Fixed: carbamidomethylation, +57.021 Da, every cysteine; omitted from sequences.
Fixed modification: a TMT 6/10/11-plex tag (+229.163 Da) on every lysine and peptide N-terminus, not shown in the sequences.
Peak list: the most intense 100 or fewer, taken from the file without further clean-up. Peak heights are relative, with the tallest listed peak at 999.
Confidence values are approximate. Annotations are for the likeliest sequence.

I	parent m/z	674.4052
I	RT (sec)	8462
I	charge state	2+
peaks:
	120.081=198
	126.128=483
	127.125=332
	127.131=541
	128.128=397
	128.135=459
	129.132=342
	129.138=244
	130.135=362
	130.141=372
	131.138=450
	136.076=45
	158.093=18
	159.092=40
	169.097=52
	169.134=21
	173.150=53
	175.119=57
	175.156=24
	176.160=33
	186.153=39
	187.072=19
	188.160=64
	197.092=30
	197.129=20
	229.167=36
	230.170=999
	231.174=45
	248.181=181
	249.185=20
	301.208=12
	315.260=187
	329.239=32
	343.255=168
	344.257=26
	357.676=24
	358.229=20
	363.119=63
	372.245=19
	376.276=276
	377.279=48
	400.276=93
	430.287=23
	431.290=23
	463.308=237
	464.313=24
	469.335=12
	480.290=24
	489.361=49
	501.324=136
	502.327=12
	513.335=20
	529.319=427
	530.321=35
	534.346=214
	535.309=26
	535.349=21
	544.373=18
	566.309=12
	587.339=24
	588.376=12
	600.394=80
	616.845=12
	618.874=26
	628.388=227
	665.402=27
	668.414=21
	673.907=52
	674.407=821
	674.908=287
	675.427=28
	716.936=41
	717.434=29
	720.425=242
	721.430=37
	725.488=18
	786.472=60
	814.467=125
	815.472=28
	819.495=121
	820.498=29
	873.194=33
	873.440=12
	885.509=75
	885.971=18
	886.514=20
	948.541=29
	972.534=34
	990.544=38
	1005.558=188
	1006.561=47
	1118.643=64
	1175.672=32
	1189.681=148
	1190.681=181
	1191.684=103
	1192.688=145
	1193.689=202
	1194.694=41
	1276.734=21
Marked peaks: reporter ion at 126.128; reporter ion at 127.125; reporter ion at 127.131; reporter ion at 128.128; reporter ion at 128.135; reporter ion at 129.132; reporter ion at 129.138; reporter ion at 130.135; reporter ion at 130.141; reporter ion at 131.138; imm W at 159.092; internal-GE at 187.072; cleaved tag at 230.170; cleaved tag iso1 at 231.174; a1 at 315.260; b1 at 343.255; b1 iso1 at 344.257; y1 at 376.276; y1 iso1 at 377.279; b2 at 400.276; y2 at 463.308; y2 iso1 at 464.313; a3 at 501.324; a3 iso1 at 502.327; b3 at 529.319; b3 iso1 at 530.321; y3 at 534.346; y3 iso1 at 535.349; a4 at 600.394; b4 at 628.388; precursor-H2O++ at 665.402; precursor++ at 674.407; precursor++ iso1 at 674.908; y4 at 720.425; y4 iso1 at 721.430; a5 at 786.472; b5 at 814.467; b5 iso1 at 815.472; y5 at 819.495; y5 iso1 at 820.498; b6 at 885.509; b6 iso1 at 886.514; y6 at 948.541; b7 at 972.534; y7 at 1005.558; y7 iso1 at 1006.561
Likeliest peptide: IGEVWASK
Conf.: 99%
Could also be: none
Modifications: only the fixed ones
Monoisotopic mass: 1346.7964 Da
Precursor mass error: -0.4 ppm
Matched intensity: 79%
Protein's organism: Homo sapiens
Stretches of unproven order: none

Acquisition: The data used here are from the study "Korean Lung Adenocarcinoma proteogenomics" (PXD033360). The sample under study is from Homo sapiens. Sample details: material: lung tissue; clinical group: never-smoker lung adenocarcinoma without EGFR or ALK alteration; extract: tryptic peptides, high-pH reversed-phase fraction, global proteome; fraction: 10. Digestion: trypsin. Instrument = Q Exactive; fragmentation = HCD.